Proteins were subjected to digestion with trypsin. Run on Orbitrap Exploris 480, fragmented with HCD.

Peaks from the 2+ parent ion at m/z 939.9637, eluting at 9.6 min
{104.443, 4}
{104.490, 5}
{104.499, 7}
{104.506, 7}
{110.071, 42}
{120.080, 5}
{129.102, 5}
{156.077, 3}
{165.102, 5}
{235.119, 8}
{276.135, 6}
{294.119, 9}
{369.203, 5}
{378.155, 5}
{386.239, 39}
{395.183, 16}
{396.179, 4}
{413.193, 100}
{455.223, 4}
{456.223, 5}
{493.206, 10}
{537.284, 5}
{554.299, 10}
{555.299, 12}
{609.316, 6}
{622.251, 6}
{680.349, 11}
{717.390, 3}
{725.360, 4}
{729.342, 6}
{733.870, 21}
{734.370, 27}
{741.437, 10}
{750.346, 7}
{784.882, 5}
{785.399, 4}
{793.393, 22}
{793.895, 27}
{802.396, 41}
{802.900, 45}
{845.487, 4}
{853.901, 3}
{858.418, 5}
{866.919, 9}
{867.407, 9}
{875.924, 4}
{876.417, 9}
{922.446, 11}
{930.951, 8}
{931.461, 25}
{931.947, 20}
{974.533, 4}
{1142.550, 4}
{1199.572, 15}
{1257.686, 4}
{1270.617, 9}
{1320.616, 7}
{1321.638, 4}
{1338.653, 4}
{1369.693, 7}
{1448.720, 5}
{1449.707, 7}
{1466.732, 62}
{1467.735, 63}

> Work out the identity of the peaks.
493.206,y4
622.251,y5 +E
750.346,y6 +K
1142.550,y9 +TYK
1199.572,y10 +G
1270.617,y11 +A
1369.693,y12 +V
1466.732,y13 +P
733.870,y13(2+)
276.135,b2 +FQ
413.193,b3 +H
609.316,b5 +PV
680.349,b6 +A
1257.686,b11
802.396,b14(2+) +ECN
866.919,b15(2+) +E
129.102,y1-H2O
1448.720,y13-H2O
1449.707,y13-NH3
725.360,y13-NH3(2+)
793.895,y14-NH3(2+)
395.183,b3-H2O
793.393,b14-H2O(2+)
930.951,precursor-H2O(2+)
931.461,precursor-NH3(2+)
235.119,internal HP
386.239,internal KKE
110.071,imm. H
120.080,imm. F
734.370,y13(2+) isotope
802.900,b14(2+) isotope
1467.735,y13 isotope

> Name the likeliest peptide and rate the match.
FQHPVAGTYKKECNEK (prob. 99%)

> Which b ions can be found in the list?
b2, b3, b5, b6, b11, b14 and b15.

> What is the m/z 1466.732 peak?
m/z 1466.732 = y13; the last 13 residues (PVAGTYKKECNEK), charge 1+.

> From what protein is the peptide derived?
GGGtGRT protein (Amuc_1903, B2UNK1), residues 234 to 249.